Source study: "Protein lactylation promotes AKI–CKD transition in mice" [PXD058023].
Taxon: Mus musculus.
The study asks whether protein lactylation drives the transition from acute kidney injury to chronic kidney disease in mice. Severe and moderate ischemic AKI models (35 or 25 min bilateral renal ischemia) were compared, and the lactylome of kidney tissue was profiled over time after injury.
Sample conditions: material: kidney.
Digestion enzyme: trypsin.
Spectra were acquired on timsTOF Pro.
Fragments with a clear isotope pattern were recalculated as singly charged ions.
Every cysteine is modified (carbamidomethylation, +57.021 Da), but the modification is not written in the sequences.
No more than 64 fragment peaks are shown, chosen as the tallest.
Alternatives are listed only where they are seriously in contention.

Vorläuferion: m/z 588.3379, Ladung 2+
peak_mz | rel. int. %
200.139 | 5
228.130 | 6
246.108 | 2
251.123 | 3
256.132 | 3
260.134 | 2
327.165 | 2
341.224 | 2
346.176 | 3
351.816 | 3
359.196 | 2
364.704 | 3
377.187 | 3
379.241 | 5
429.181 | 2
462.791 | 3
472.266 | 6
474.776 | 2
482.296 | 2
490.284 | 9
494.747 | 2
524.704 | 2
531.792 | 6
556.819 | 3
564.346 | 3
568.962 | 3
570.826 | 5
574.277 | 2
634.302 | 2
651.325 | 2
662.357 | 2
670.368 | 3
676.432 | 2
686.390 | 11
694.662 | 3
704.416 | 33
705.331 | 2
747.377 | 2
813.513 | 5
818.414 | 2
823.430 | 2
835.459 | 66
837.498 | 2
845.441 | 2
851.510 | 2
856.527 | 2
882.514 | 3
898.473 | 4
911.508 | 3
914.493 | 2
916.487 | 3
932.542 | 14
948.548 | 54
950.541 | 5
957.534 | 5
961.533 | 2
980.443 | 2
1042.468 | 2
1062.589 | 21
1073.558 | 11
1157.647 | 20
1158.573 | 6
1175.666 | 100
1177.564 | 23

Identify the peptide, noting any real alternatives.
INIMK(hib)LTEK
Conf.: 90%
Lower-ranked matches: -

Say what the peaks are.
1175.666 [precursor] | 835.459 [y6] | 948.548 [y7] | 704.416 [y5] | 1062.589 [y8] | 686.390 [b5] | 490.284 [y4] | 531.792 [y8++] | 228.130 [b2] | 472.266 [b4] | 200.139 [a2] | 882.514 [b7-H2O] | 474.776 [y7++] | 359.196 [y3-H2O] | 341.224 [b3]

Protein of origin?
Uteroglobin (Scgb1a1, Q06318), residues 75 to 83.

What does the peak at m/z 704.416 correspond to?
That peak, m/z 704.416, is y5: the last 5 residues (KLTEK), charge 1+.

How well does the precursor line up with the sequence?
Error -1.6 ppm vs. calculated m/z 588.3388.